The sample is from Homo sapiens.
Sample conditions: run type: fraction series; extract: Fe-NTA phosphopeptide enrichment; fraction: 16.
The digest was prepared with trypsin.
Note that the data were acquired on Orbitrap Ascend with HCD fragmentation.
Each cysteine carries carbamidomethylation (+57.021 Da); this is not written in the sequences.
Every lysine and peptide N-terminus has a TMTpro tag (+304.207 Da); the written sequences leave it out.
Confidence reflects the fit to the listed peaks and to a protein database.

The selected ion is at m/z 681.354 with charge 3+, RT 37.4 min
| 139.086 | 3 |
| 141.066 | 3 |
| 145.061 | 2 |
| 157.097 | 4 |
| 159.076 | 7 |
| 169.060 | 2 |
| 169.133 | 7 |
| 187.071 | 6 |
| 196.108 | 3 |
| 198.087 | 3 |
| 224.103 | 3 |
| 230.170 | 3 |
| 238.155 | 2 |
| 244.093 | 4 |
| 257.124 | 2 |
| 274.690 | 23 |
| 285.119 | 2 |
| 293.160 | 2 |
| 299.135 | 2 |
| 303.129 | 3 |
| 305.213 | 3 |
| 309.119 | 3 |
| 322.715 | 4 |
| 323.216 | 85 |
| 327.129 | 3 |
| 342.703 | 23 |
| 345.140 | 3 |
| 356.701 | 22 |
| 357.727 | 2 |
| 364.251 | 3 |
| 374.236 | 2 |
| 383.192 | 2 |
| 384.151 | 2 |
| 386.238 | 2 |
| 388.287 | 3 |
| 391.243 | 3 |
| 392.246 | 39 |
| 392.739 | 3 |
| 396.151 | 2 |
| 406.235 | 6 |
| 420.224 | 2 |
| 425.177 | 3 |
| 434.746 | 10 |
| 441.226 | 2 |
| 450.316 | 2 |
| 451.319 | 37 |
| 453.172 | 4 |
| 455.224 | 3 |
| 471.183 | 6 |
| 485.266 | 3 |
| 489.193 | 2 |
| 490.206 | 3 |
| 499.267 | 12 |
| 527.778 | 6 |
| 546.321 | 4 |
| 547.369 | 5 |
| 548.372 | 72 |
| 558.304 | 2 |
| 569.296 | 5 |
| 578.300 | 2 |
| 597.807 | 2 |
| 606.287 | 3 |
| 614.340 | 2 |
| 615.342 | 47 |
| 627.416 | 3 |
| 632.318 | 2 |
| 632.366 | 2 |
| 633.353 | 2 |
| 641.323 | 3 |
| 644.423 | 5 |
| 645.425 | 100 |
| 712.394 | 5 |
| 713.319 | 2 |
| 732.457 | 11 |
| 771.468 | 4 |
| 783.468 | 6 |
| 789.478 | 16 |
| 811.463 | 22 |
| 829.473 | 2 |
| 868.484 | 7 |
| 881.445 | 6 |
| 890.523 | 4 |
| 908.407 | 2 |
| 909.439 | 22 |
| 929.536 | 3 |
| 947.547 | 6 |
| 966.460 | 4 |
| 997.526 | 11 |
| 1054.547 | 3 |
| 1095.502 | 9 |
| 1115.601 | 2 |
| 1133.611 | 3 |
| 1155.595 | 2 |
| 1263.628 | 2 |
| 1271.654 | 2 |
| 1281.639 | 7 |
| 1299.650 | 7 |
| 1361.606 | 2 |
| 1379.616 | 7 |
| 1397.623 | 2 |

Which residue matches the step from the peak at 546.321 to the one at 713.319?
The distance between the peaks is 166.998, which fits the residue mass of serine (S) with phosphorylation, 166.998.

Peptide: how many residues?
Length: 15 residues.

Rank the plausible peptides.
SPGS(+79.97)PVGEGTGSPPK
Estimated confidence: 99%
Could also be: none in contention

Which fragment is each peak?
ion	m/z
y1	451.319
y2	548.372
y2++	274.690
y3	645.425
y3++	323.216
y4	732.457
y5	789.478
y6	890.523
y7	947.547
y9	1133.611
b1	392.246
b3	546.321
b4	713.319
b6	909.439
b7	966.460
b8	1095.502
b12	1397.623
y3-H2O	627.416
y4-H2O++	357.727
y5-H2O	771.468
y5-H2O++	386.238
y7-H2O	929.536
y9-H2O	1115.601
y9-H2O++	558.304
b4-H3PO4	615.342
b5-H3PO4	712.394
b6-H3PO4	811.463
b7-H3PO4	868.484
b8-H3PO4	997.526
b9-H3PO4	1054.547
b10-H3PO4	1155.595
b12-H3PO4	1299.650
b12-H2O	1379.616
a1	364.251
a6	881.445
GT-H2O internal	141.066
GS internal	145.061
VG internal	157.097
GT internal	159.076
GE-H2O internal	169.060
GE internal	187.071
GEG internal	244.093
GTGS internal	303.129
GEGT internal	345.140
PVGE internal	383.192
cleaved tag	305.213